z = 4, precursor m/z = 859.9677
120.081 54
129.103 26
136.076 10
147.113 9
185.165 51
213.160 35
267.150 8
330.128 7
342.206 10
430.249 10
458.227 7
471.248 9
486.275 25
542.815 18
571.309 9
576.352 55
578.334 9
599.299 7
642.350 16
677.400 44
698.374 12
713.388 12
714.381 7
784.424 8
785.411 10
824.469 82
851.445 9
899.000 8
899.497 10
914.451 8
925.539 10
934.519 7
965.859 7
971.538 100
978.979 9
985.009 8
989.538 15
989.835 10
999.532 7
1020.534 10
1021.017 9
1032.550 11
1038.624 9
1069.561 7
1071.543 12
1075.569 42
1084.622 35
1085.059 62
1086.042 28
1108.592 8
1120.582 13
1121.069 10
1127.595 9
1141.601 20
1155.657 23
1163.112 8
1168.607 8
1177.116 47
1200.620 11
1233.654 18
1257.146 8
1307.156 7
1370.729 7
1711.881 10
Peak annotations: 971.538: y8 | 824.469: y7 | 1085.059: b21²⁺ | 576.352: y5 | 120.081: immonium F | 185.165: a2 | 1177.116: b23²⁺ | 677.400: y6 | 1075.569: y30³⁺ | 213.160: b2 | 1084.622: y9 | 129.103: y1-H2O | 486.275: y8²⁺ | 1155.657: y10 | 1141.601: b22²⁺ | 542.815: y9²⁺ | 1233.654: b24²⁺ | 989.538: y28³⁺ | 698.374: b7 | 1032.550: y29³⁺ | 785.411: b15²⁺ | 1020.534: b20²⁺ | 1711.881: b17 | 899.497: y16²⁺ isotope | 342.206: b3 | 430.249: internal PFGK | 925.539: b9 | 571.309: a6 | 1038.624: b10 | 471.248: b4 | 578.334: y10²⁺ | 147.113: y1 | 1108.592: y31³⁺ | 1168.607: b23-NH3²⁺ | 985.009: b19²⁺ | 899.000: y16²⁺ | 934.519: y17²⁺ | 965.859: y27³⁺ | 458.227: internal KEAE | 330.128: internal EEA | 599.299: b6
Call: IVEEAGVKVLTDDAEAAKEAEIAIFFTPFGKK
Certainty: possible, 50%
Other possibilities: IVEEAGVKVITDDAEAAKEAEIAIFFTPFGKK - possible, 50%
The I/L forms fit the peaks equally well.

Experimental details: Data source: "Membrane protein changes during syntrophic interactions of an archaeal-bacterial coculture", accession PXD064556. The study covers Nitratidesulfovibrio vulgaris str. Hildenborough and Methanococcus maripaludis S2. The sample: treatment: monoculture; material: whole cells; medium: CCMA medium, anaerobic, 37 °C; time: stationary phase. Digestion was done with trypsin. Note that the data were acquired on Orbitrap Exploris 480 with HCD fragmentation.